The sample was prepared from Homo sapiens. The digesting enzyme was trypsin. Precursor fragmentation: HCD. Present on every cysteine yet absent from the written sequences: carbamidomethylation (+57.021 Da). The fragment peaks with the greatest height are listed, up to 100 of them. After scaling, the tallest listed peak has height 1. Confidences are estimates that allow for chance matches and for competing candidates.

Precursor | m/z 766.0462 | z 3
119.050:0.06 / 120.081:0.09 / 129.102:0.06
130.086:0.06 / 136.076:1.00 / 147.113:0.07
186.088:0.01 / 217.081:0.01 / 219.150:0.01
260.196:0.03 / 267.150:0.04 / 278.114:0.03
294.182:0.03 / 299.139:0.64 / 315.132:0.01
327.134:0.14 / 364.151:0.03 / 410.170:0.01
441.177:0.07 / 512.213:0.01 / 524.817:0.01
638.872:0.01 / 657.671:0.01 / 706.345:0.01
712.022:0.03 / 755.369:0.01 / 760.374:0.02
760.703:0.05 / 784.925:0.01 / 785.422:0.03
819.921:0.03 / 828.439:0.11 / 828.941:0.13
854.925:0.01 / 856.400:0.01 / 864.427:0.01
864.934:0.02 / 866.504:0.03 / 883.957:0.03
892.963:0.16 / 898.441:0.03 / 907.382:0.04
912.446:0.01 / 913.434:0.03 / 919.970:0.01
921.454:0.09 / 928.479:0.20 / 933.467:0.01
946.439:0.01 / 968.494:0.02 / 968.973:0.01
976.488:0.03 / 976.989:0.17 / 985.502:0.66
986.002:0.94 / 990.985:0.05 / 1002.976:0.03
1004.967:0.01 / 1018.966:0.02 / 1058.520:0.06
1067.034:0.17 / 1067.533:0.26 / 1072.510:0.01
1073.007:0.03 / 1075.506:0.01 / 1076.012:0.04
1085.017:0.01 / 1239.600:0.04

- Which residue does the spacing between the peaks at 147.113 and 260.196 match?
  Difference 113.083, in line with leucine or isoleucine (L/I) (residue mass 113.084).

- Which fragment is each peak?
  [(147.113, "y1 +K"), (260.196, "y2 +I"), (524.817, "y8(2+)"), (638.872, "y10(2+) +VE"), (784.925, "y12(2+) +YE"), (828.439, "y13(2+) +S"), (892.963, "y14(2+) +E"), (928.479, "y15(2+) +A"), (985.502, "y16(2+) +N"), (1067.034, "y17(2+) +Y"), (327.134, "b2 +YY"), (441.177, "b3 +N"), (512.213, "b4 +A"), (1018.966, "b16(2+)"), (1075.506, "b17(2+) +I"), (129.102, "y1-H2O"), (130.086, "y1-NH3"), (819.921, "y13-NH3(2+)"), (883.957, "y14-H2O(2+)"), (919.970, "y15-NH3(2+)"), (976.488, "y16-H2O(2+)"), (976.989, "y16-NH3(2+)"), (1058.520, "y17-NH3(2+)"), (299.139, "a2"), (760.374, "precursor-NH3(3+)"), (186.088, "internal NA"), (217.081, "internal ES"), (278.114, "internal YN"), (315.132, "internal NAE"), (136.076, "immonium Y"), (760.703, "precursor-NH3(3+) 13C"), (828.941, "y13(2+) 13C"), (986.002, "y16(2+) 13C"), (1067.533, "y17(2+) 13C")]

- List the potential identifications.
  YYNAESYEVERYREAIIK (very high)